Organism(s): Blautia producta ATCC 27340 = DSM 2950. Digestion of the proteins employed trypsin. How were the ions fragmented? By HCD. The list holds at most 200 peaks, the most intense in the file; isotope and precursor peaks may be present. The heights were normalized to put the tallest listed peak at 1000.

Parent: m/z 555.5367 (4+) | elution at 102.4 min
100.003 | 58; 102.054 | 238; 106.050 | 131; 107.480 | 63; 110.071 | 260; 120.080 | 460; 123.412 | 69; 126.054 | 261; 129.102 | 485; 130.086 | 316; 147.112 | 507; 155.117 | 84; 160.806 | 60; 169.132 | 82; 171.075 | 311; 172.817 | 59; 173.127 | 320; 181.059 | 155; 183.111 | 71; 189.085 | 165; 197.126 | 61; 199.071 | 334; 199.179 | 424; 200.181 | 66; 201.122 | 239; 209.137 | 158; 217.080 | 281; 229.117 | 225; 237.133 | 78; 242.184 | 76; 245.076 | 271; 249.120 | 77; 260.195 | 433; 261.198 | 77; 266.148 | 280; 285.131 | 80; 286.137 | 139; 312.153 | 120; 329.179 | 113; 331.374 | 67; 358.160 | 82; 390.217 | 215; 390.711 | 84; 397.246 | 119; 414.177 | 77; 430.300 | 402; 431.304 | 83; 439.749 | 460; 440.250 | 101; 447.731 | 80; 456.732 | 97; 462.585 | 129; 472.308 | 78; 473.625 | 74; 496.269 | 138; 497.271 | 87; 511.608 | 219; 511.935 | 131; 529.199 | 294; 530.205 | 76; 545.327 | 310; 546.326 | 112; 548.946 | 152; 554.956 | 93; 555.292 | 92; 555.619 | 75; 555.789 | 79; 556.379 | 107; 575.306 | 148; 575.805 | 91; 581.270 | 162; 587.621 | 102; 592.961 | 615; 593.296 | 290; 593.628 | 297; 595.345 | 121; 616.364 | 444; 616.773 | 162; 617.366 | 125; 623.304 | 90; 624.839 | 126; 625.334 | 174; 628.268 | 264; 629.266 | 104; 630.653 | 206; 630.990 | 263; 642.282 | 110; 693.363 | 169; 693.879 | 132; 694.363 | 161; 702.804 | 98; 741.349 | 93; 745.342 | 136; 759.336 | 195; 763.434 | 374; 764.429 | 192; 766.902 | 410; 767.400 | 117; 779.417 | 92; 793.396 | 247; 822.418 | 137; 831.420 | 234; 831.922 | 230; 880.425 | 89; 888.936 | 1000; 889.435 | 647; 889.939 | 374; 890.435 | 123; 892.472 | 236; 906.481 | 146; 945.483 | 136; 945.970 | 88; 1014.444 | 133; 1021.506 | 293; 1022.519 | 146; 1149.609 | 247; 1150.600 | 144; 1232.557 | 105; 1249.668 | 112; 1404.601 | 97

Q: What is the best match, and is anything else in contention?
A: ESLIDEFHVKEEFADGILK [firm, 99%]

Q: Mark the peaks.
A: 102.054 [a1] | 110.071 [imm H] | 120.080 [imm F] | 129.102 [y1-H2O] | 130.086 [y1-NH3] | 147.112 [y1] | 173.127 [internal-SL-CO] | 183.111 [internal-SL-H2O] | 189.085 [a2] | 199.071 [b2-H2O] | 201.122 [internal-SL] | 209.137 [internal-HV-CO] | 217.080 [b2] | 229.117 [internal-ID] | 237.133 [internal-HV] | 242.184 [y2-H2O] | 245.076 [internal-DE] | 260.195 [y2] | 261.198 [y2 M+1] | 285.131 [internal-FH] | 286.137 [internal-DGI] | 312.153 [b3-H2O] | 358.160 [internal-IDE] | 414.177 [internal-EFH] | 430.300 [y4] | 431.304 [y4 M+1] | 462.585 [y12+++] | 511.608 [y13+++] | 529.199 [internal-DEFH] | 530.205 [internal-DEFH M+1] | 545.327 [y5] | 546.326 [y5 M+1] | 575.306 [y10++] | 575.805 [y10++ M+1] | 592.961 [y15+++] | 593.296 [y15+++ M+1] | 593.628 [y15+++ M+2] | 616.364 [y6] | 617.366 [y6 M+1] | 624.839 [y11++] | 630.653 [y16+++] | 630.990 [y16+++ M+1] | 693.363 [y12++] | 763.434 [y7] | 766.902 [y13++] | 767.400 [y13++ M+1] | 822.418 [y14-H2O++] | 831.420 [y14++] | 831.922 [y14++ M+1] | 880.425 [y15-NH3++] | 888.936 [y15++] | 889.435 [y15++ M+1] | 889.939 [y15++ M+2] | 890.435 [y15++ M+3] | 892.472 [y8] | 945.483 [y16++] | 1021.506 [y9] | 1149.609 [y10]

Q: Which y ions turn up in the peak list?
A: y1, y2, y4, y5, y6, y7, y8, y9, y10, y11, y12, y13, y14, y15 and y16.

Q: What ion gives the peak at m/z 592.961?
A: The peak at m/z 592.961 is the ion y15+++, which here means the last 15 residues (DEFHVKEEFADGILK), charge 3+.